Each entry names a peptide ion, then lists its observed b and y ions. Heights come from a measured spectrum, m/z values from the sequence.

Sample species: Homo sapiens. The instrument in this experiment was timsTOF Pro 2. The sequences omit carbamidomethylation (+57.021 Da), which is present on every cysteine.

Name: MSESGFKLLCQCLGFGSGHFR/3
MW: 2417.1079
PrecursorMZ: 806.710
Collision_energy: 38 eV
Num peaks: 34
322.19 100 y2+
348.12 34 b3+
404.20 43 y7++
432.71 33 y8++
489.25 29 y9++
492.18 23 b5+
516.27 27 y4+
569.27 38 y10++
603.30 36 y5+
639.24 15 b6+
641.30 33 b11++
660.32 19 y6+
713.31 56 y12++
721.32 21 b12++
769.85 41 y13++
777.86 16 b13++
807.39 29 y7+
826.40 16 y14++
864.41 82 y8+
879.90 22 b15++
880.42 20 b8+
890.44 25 y15++
977.50 35 y9+
992.49 7 y17++
993.51 6 b9+
1036.00 25 y18++
1100.52 14 y19++
1137.53 36 y10+
1144.04 28 y20++
1153.54 6 b10+
1265.58 6 y11+
1281.60 6 b11+
1425.62 25 y12+
1538.70 9 y13+

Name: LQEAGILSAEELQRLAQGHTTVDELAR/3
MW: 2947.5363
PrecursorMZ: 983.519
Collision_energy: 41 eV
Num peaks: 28
246.16 12 y2+
359.24 74 y3+
371.19 56 b3+
442.23 56 b4+
488.28 30 y4+
499.25 49 b5+
549.78 69 y10++
612.34 51 b6+
613.81 66 y11++
702.38 57 y6+
725.42 40 b7+
904.47 37 y8+
904.49 66 y16++
926.00 38 b17++
954.51 45 b18++
969.01 31 y17++
1069.05 28 y19++
1098.55 63 y10+
1112.57 15 y20++
1169.11 28 y21++
1225.65 28 y22++
1226.61 27 y11+
1231.14 27 b23++
1254.16 100 y23++
1254.66 26 b12+
1289.68 13 y24++
1354.20 29 y25++
1410.73 47 y13+

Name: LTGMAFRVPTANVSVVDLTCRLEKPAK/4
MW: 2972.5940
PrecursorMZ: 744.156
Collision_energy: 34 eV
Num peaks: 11
272.16 39 b3+
443.30 26 y4+
764.93 68 y13++
808.45 100 y14++
857.98 41 y15++
876.48 61 b8+
915.00 24 y16++
1001.04 33 y18++
1001.56 35 y8+
1049.57 26 y19++
1430.76 11 y26++

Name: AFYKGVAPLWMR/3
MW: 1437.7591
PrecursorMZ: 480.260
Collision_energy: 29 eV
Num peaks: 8
306.16 60 y2+
492.24 15 y3+
567.29 48 b5+
605.32 30 y4+
666.36 100 b6+
702.38 33 y5+
773.41 15 y6+
872.48 81 y7+

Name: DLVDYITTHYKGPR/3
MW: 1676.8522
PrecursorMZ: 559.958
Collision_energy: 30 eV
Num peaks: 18
272.17 56 y2+
329.19 49 y3+
379.21 35 y6++
429.73 100 y7++
443.21 32 b4+
457.29 69 y4+
480.26 60 y8++
536.80 75 y9++
606.28 71 b5+
618.33 40 y10++
620.35 33 y5+
675.84 22 y11++
725.38 37 y12++
757.41 42 y6+
820.41 54 b7+
858.46 40 y7+
959.51 22 y8+
1072.59 73 y9+

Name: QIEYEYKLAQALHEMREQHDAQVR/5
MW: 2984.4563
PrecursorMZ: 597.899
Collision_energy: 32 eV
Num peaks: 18
371.19 18 b3+
473.28 100 y4+
491.74 37 y8++
534.26 34 b4+
569.79 21 y9++
588.31 45 y5+
635.31 42 y10++
699.83 9 y11++
725.37 67 y6+
768.36 20 y12++
824.90 22 y13++
860.42 39 y14++
924.45 46 y15++
924.45 9 b15++
982.47 64 y8+
1016.51 33 y17++
1080.56 47 y18++
1356.65 9 b22++

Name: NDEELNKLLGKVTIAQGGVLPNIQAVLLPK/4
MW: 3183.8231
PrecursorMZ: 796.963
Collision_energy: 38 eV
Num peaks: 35
244.17 96 y2+
357.25 18 y3+
359.12 35 b3+
422.20 39 b7++
470.33 36 y4+
488.16 16 b4+
498.32 23 y9++
546.84 100 y10++
563.79 15 b10++
569.40 55 y5+
601.25 44 b5+
603.38 60 y11++
640.44 41 y6+
715.29 9 b6+
727.90 21 b13++
768.50 90 y7+
819.96 39 b15++
843.38 21 b7+
881.58 44 y8+
883.99 10 b16++
912.50 8 b17++
941.01 18 b18++
956.47 23 b8+
990.54 57 b19++
995.62 23 y9+
1047.08 32 b20++
1069.55 33 b9+
1092.68 100 y10+
1152.63 51 b22++
1205.76 30 y11+
1304.83 7 y12+
1353.74 16 b12+
1358.26 7 b26++
1361.85 23 y13+
1454.78 7 b13+